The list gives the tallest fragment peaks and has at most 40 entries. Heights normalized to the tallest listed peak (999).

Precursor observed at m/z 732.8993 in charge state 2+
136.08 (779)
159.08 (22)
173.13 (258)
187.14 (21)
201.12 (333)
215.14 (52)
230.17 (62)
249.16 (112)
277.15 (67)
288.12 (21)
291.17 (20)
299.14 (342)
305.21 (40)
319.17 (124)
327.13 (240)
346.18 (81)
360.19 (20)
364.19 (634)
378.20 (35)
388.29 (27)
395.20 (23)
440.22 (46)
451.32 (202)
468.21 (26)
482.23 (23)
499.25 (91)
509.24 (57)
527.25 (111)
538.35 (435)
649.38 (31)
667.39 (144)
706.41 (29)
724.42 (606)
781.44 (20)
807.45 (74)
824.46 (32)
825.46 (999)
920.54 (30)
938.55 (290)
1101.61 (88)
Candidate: SIYYITGESK(tmtpro) (99%)
Precursor mass error: +0.5 ppm; Matched intensity: 95%; Cleavages seen: 8 of 9; Neutral mass: 1463.784 Da; Stretches of unproven order: S1-I2
Peaks accounted for: y1 451.32, y2 538.35, y3 667.39, y4 724.42, y5 825.46, y6 938.55, y7 1101.61, b2 201.12, b3 364.19, b4 527.25, y3-H2O 649.38, y4-H2O 706.41, y5-H2O 807.45, y6-H2O 920.54, b3-H2O 346.18, b4-H2O 509.24, a2 173.13, a4 499.25, internal TG 159.08, internal IT-CO 187.14, internal IT 215.14, internal IY-CO 249.16, internal IY 277.15, internal TGE 288.12, internal YY-CO 299.14, internal YY 327.13, internal YIT-H2O 360.19, internal YIT 378.20, internal IYY 440.22, imm(Y) 136.08, cleaved tag 305.21

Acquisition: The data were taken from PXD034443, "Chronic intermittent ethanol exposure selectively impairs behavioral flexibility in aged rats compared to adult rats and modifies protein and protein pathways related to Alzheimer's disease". In terms of species, the sample is from Rattus norvegicus. Conditions of this sample: material: hippocampus; time: young adult (8 weeks old at start); tmt mix: ethanol gavage and water gavage rats; fraction: 22. Protein digestion was performed with trypsin. The instrument used was Q Exactive HF.